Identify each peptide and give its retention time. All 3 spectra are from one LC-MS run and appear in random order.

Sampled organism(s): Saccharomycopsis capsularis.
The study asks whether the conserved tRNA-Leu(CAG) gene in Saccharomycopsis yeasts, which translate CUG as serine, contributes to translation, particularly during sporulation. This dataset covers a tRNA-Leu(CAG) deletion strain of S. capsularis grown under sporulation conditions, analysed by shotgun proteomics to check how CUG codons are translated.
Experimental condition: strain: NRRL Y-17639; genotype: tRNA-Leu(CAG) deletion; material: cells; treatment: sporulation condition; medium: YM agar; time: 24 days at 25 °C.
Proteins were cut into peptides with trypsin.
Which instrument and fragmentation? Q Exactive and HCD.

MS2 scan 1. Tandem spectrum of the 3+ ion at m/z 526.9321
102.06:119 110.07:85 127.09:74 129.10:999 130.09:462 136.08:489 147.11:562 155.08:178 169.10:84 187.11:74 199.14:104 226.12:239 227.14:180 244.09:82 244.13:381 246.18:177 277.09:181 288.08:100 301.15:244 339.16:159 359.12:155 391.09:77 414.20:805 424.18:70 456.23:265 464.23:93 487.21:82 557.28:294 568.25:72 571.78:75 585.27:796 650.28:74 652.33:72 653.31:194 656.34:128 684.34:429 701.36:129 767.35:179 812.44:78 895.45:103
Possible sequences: {"RNANEVKDDGSFVK": "99%"}
Labelled peaks: 102.06 [immonium E], 129.10 [y1-H2O], 130.09 [y1-NH3], 147.11 [y1], 246.18 [y2], 288.08 [int DDG], 414.20 [int ANEV], 456.23 [b4], 464.23 [b8 2+], 557.28 [a5], 585.27 [b5], 652.33 [y6], 656.34 [a6], 684.34 [b6], 767.35 [y7], 812.44 [b7], 895.45 [y8]
RT: 16.9 min

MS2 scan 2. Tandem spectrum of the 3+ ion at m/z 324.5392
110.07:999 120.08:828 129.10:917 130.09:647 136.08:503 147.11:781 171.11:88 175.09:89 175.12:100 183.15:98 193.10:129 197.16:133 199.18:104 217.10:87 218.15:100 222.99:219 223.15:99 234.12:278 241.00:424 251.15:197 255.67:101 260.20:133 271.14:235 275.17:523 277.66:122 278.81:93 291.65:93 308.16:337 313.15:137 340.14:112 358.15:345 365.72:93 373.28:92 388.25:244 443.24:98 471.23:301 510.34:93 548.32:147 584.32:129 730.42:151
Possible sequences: {"KLGYHLIK": "99%"}
Labelled peaks: 110.07 [immonium H], 129.10 [y1-H2O], 130.09 [y1-NH3], 136.08 [immonium Y], 147.11 [y1], 255.67 [y4 2+], 260.20 [y2], 291.65 [b5-NH3 2+], 358.15 [int GYH], 365.72 [y6 2+], 373.28 [y3], 471.23 [int LGYH], 510.34 [y4], 730.42 [y6]
RT: 29.1 min

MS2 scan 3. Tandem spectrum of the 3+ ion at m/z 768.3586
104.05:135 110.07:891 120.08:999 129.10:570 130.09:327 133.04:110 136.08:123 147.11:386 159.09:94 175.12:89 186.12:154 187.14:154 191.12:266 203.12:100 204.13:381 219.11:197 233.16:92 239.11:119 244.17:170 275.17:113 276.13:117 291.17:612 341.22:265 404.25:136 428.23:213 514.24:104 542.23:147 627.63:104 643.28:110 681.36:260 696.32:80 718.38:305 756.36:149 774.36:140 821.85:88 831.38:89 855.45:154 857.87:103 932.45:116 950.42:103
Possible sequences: {"FAGEHTIFEGAGC[Carbamidomethyl]AHGAWLSGK": "99%"}
Labelled peaks: 110.07 [immonium H], 120.08 [immonium F], 129.10 [y1-H2O], 130.09 [y1-NH3], 133.04 [immonium C(cam)], 147.11 [y1], 159.09 [immonium W], 186.12 [y2-H2O], 191.12 [a2], 204.13 [y2], 219.11 [b2], 239.11 [int HT], 276.13 [b3], 291.17 [y3], 404.25 [y4], 428.23 [y8 2+], 514.24 [a5], 542.23 [b5], 643.28 [b6], 718.38 [y7], 756.36 [b7], 774.36 [y15 2+], 821.85 [b16 2+], 855.45 [y8], 950.42 [b18 2+]
RT: 90.6 min